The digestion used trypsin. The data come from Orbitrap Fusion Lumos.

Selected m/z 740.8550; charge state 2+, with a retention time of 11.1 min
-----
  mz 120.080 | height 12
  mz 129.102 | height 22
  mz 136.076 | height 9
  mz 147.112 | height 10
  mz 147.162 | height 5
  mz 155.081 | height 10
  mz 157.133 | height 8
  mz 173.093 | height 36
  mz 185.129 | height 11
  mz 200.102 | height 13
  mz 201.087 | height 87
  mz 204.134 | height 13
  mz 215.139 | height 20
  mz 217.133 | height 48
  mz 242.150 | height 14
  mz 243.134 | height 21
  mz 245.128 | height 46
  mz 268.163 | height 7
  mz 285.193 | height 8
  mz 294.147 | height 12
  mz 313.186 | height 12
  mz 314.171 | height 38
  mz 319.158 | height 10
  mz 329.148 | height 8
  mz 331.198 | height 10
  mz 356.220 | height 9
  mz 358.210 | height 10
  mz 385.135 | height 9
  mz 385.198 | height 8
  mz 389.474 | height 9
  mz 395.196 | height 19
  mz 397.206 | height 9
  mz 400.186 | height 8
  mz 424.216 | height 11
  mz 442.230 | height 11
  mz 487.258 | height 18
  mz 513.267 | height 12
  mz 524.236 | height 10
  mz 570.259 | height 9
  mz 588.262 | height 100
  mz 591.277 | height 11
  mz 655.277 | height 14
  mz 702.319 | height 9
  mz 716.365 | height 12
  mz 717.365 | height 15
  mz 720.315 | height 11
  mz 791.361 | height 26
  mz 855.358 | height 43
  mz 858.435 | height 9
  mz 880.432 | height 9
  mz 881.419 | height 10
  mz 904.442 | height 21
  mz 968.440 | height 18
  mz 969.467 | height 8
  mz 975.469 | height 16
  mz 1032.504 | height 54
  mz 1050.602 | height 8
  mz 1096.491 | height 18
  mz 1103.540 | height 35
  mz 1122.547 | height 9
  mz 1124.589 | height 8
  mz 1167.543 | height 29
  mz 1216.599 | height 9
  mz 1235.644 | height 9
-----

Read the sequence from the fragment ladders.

Neutral mass 1479.695 Da (precursor m/z 740.8550, 2+).

Series: y; read from: C-terminus; start: water plus a proton (19.018):
y1 147.112: +128.094 = K
y2 294.147: +147.035 = M(+15.99)
y3 395.196: +101.049 = T
y4 524.236: +129.040 = E
y5 655.277: +131.041 = M
y7 855.358: +200.081 = a gap consistent with A + E
y8 968.440: +113.082 = L/I
y(n) 1096.491: +128.051 = a gap consistent with Q, or A + G
y(n) 1167.543: +71.052 = A
From the final y ion to the full peptide (MH+): 313.16 = a gap, not read here

b series read N-terminus first; origin at a proton (1.007):
b2 201.087: +200.080 = a gap consistent with A + E
b3 314.171: +113.084 = L/I
b(n) 442.230: +128.059 = a gap consistent with Q, or A + G
b(n) 513.267: +71.037 = A

Across the two ladders, b 442.230 to the complement of y 1096.491: 57.01 = G

What the steps support is [gap 200.080]LAGAL[gap 200.081]METM(+15.99)K; they leave the rest open. Read L as L or I.

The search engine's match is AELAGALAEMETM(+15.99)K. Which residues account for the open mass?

AE accounts for the 200.080 gap (calc. 200.080).
AE accounts for the 200.081 gap (calc. 200.080).
The whole peptide comes to 1479.695 Da, against 1479.695 measured.

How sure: confident
Assigned peaks: [(147.112, "y1"), (294.147, "y2"), (395.196, "y3"), (524.236, "y4"), (655.277, "y5"), (855.358, "y7"), (968.440, "y8"), (1096.491, "y10"), (1167.543, "y11"), (201.087, "b2"), (314.171, "b3"), (442.230, "b5"), (513.267, "b6"), (129.102, "y1-H2O"), (331.198, "y3-CH4SO"), (591.277, "y5-CH4SO"), (791.361, "y7-CH4SO"), (904.442, "y8-CH4SO"), (1032.504, "y10-CH4SO"), (1103.540, "y11-CH4SO"), (424.216, "b5-H2O"), (173.093, "a2"), (200.102, "int(AGA)"), (242.150, "int(LAG)"), (313.186, "int(LAGA)")]